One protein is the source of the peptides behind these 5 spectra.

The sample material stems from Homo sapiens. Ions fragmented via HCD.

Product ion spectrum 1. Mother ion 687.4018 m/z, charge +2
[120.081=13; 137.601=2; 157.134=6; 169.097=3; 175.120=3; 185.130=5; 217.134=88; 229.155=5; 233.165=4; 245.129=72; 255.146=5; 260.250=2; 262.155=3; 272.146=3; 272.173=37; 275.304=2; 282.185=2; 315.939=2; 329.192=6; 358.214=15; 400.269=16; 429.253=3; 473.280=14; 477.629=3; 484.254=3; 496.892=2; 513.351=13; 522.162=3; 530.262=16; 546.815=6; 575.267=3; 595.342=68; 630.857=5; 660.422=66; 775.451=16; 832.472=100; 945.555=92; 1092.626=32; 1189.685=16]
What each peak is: y1 +R at 175.120 | y2 +P at 272.173 | y3 +K at 400.269 | y4 +L at 513.351 | y5 +F at 660.422 | y6 +D at 775.451 | y7 +G at 832.472 | y8 +L at 945.555 | y8++ at 473.280 | y9 +F at 1092.626 | y9++ at 546.815 | y10 +P at 1189.685 | y10++ at 595.342 | y11++ +A at 630.857 | b2 +LA at 185.130 | b3 +P at 282.185 | b4 +F at 429.253 | y2-NH3 at 255.146 | a2 at 157.134 | internal-AP at 169.097 | internal-PF-CO at 217.134 | internal-PF at 245.129 | internal-PFL at 358.214 | internal-PFLGD at 530.262 | Imm-F at 120.081
Proposed sequence: LAPFLGDFLKPR
Estimated confidence: very strong

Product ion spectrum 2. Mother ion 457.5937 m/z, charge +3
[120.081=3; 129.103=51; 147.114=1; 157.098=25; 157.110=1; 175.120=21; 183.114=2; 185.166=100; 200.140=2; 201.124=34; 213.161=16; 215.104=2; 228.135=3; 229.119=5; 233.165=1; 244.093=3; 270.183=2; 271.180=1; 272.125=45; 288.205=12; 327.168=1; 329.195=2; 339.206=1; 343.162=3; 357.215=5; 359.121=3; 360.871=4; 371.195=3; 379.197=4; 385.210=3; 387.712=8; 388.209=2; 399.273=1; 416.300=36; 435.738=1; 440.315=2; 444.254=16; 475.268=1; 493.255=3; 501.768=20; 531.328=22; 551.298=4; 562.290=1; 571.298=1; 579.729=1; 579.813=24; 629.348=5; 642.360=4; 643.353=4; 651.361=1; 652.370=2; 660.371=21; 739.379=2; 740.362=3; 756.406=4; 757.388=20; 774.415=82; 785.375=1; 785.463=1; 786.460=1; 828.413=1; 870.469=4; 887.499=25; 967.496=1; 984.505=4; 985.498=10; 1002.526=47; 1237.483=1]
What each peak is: y1 +R at 175.120 | y2 +L at 288.205 | y3 +K at 416.300 | y4 +D at 531.328 | y5 +E at 660.371 | y6 +N at 774.415 | y6++ at 387.712 | y7 +I at 887.499 | y7++ at 444.254 | y8 +D at 1002.526 | y8++ at 501.768 | y9++ +V at 551.298 | y10++ +G at 579.813 | y11++ +V at 629.348 | b2 +LV at 213.161 | b3 +G at 270.183 | y1-H2O at 157.110 | y2-NH3 at 271.180 | y3-NH3 at 399.273 | y3-NH3++ at 200.140 | y5-H2O at 642.360 | y6-H2O at 756.406 | y6-NH3 at 757.388 | y6-NH3++ at 379.197 | y7-NH3 at 870.469 | y7-NH3++ at 435.738 | y8-NH3 at 985.498 | y8-NH3++ at 493.255 | y10-NH3++ at 571.298 | a2 at 185.166 | internal-VG-CO at 129.103 | internal-VG at 157.098 | internal-DI-CO at 201.124 | internal-VD at 215.104 | internal-IN at 228.135 | internal-DI at 229.119 | internal-NE at 244.093 | internal-GVD at 272.125 | internal-DIN at 343.162 | internal-DKL at 357.215 | internal-NED at 359.121 | internal-VGVD at 371.195 | internal-GVDI at 385.210
Proposed sequence: LVGVDINEDKLR
Estimated confidence: very strong

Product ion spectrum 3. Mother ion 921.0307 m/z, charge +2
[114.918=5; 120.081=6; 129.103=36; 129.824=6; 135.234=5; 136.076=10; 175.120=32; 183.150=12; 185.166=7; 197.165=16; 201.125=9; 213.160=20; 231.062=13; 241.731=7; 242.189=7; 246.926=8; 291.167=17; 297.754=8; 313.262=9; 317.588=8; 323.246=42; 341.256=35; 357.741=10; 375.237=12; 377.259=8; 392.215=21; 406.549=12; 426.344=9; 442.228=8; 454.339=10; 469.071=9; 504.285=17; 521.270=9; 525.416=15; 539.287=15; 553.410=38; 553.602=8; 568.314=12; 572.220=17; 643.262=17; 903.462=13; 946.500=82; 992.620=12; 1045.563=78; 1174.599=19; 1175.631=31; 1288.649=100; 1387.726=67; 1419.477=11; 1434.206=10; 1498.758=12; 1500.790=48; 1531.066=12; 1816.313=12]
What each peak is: y1 +R at 175.120 | y3 +SL at 375.237 | y4 +E at 504.285 | y8 at 946.500 | y9 +V at 1045.563 | y10 +E at 1174.599 | y11 +N at 1288.649 | y12 +V at 1387.726 | y13 +L at 1500.790 | b2 +KL at 242.189 | b3 +V at 341.256 | b4 +L at 454.339 | b5 +V at 553.410 | b3-H2O at 323.246 | a3 at 313.262 | a4 at 426.344 | a5 at 525.416 | internal-LV-CO at 185.166 | internal-SL at 201.125 | internal-LV at 213.160 | internal-VNEV at 442.228
Proposed sequence: KLVLVNEVSQQVESLR
Estimated confidence: very strong

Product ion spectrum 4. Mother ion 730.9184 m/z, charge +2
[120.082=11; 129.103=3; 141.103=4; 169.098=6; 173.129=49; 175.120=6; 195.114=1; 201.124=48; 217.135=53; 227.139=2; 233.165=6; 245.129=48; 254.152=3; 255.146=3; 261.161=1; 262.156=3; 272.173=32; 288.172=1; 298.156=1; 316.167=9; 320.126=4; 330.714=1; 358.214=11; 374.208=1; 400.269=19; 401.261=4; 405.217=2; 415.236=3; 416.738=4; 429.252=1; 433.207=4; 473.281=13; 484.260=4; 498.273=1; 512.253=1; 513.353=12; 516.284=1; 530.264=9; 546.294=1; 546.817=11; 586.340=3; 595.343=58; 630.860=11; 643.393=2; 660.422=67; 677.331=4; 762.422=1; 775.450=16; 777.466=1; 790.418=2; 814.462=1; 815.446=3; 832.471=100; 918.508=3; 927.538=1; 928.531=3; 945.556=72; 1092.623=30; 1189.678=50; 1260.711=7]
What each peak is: y1 +R at 175.120 | y2 +P at 272.173 | y3 +K at 400.269 | y4 +L at 513.353 | y5 +F at 660.422 | y6 +D at 775.450 | y7 +G at 832.471 | y7++ at 416.738 | y8 +L at 945.556 | y8++ at 473.281 | y9 +F at 1092.623 | y9++ at 546.817 | y11 +AP at 1260.711 | y11++ at 630.860 | b2 +SL at 201.124 | b5 +APF at 516.284 | b11 at 1189.678 | b11++ at 595.343 | y2-NH3 at 255.146 | y5-NH3 at 643.393 | y7-H2O at 814.462 | y7-NH3 at 815.446 | y8-H2O at 927.538 | y8-NH3 at 928.531 | b3-H2O at 254.152 | b5-H2O at 498.273 | a2 at 173.129 | internal-AP-CO at 141.103 | internal-AP at 169.098 | internal-PF-CO at 217.135 | internal-FL-CO at 233.165 | internal-PF at 245.129 | internal-FL at 261.161 | internal-APF at 316.167 | internal-GDF at 320.126 | internal-PFL at 358.214 | internal-PFLG at 415.236 | internal-LAPF at 429.252 | internal-FLGD at 433.207 | internal-PFLGD at 530.264 | internal-PFLGDF at 677.331 | Imm-F at 120.082
Proposed sequence: SLAPFLGDFLKPR
Estimated confidence: very strong

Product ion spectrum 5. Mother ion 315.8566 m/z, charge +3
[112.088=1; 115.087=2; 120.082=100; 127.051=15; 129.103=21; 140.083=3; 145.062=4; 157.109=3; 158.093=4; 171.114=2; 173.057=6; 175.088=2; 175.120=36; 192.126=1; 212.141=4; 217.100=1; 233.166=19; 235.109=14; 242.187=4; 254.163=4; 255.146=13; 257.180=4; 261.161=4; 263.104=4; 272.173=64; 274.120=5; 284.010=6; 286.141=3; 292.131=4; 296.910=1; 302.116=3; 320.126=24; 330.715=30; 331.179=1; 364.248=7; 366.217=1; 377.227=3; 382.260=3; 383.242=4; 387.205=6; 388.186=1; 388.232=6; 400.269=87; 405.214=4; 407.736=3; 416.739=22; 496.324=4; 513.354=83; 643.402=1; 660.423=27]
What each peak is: y1 +R at 175.120 | y2 +P at 272.173 | y3 +K at 400.269 | y4 +L at 513.354 | y4++ at 257.180 | y5 +F at 660.423 | y5++ at 330.715 | y6++ +D at 388.232 | y7++ +G at 416.739 | b2 +LG at 171.114 | b3 +D at 286.141 | y1-H2O at 157.109 | y1-NH3 at 158.093 | y2-H2O at 254.163 | y2-NH3 at 255.146 | y3-H2O at 382.260 | y3-NH3 at 383.242 | y3-NH3++ at 192.126 | y4-NH3 at 496.324 | y5-NH3 at 643.402 | y7-H2O++ at 407.736 | internal-GD-CO at 145.062 | internal-GD at 173.057 | internal-FL-CO at 233.166 | internal-DF-CO at 235.109 | internal-LK at 242.187 | internal-FL at 261.161 | internal-DF at 263.104 | internal-GDF at 320.126 | Imm-R-NH3 at 112.088 | Imm-F at 120.082
Proposed sequence: LGDFLKPR
Estimated confidence: very strong

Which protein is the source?
Small RNA 2'-O-methyltransferase (HENMT1, Q5T8I9).

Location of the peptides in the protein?
LVGVDINEDKLR (74-85), SLAPFLGDFLKPR (90-102), LAPFLGDFLKPR (91-102), LGDFLKPR (95-102), KLVLVNEVSQQVESLR (268-283).

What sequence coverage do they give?
They cover 10% of the protein, 41 of its 393 residues.